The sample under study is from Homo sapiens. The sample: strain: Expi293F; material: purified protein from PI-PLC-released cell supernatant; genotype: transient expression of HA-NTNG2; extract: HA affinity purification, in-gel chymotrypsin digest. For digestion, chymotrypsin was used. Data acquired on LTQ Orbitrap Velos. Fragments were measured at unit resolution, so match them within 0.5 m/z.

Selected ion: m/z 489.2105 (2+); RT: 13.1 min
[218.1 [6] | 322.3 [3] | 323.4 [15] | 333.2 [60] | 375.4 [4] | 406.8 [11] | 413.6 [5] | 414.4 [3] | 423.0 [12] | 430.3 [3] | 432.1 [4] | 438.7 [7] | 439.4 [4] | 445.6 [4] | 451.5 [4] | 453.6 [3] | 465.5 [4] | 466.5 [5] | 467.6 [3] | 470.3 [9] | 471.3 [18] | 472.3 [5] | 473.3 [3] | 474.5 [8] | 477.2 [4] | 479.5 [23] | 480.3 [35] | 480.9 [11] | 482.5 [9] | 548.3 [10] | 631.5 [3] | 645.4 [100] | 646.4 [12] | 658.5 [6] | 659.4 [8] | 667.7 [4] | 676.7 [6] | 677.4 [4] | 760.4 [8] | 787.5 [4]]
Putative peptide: C[+57.0215]GDPPERF [0.99]
Chemical formula: C41H60N12O14S | Mass error: -0.8 ppm | Matched intensity: 58% | Backbone bonds with an ion: 5 of 7 | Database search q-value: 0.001 | From protein: Netrin-G2 (NTNG2, Q96CW9) | Taxon: Homo sapiens | Measured neutral mass: 976.406 Da | Termini: one end was not made by the enzyme | Residues the ladder does not order: C1-G2, P5-E6
Fragment annotation: {"645.4": "y5", "333.2": "b3", "480.3": "precursor-H2O^2", "323.4": "y5^2", "646.4": "y5 13C", "406.8": "b7^2", "548.3": "y4", "760.4": "y6", "218.1": "b2", "430.3": "b4", "322.3": "y2"}